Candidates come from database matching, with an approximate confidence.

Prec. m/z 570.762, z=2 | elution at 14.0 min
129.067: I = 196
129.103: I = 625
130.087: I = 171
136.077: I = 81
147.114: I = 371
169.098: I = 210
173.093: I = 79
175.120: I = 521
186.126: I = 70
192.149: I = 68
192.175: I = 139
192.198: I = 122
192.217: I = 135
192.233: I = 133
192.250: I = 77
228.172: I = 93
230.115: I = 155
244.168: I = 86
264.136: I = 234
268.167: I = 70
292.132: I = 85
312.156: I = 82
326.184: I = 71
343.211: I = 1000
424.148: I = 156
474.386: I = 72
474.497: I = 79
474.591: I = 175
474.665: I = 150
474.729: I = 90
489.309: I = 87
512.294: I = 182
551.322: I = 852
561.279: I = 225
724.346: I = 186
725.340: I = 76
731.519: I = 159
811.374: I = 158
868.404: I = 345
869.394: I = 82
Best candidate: AGGSGSYW(+31.99)PAR [fairly confident, 90%]
Mods: dioxidation on W8; Chemical formula: C49H69N15O17; Calculated mass: 1139.4996 Da; Intensity explained: 35%; Bond coverage: 7 of 10; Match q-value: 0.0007; Protein match: Structure-specific endonuclease subunit MUS81 (MUS81, Q96NY9); Position in protein: 124-134; Species: Homo sapiens
Marked peaks: b2 (129.07) | immonium Y (136.08) | y1 (175.12) | y3-NH3 (326.18) | y3 (343.21) | y4 (561.28) | y5 (724.35) | y6 (811.37) | y7 (868.40)

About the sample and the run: Organism of origin: Homo sapiens. Recorded for this sample: strain: HEK293T; material: cells; treatment: untreated; extract: tandem affinity purification (streptavidin and S-protein beads). Digestion: trypsin. For these measurements the instrument was Q Exactive and fragmentation was done by HCD.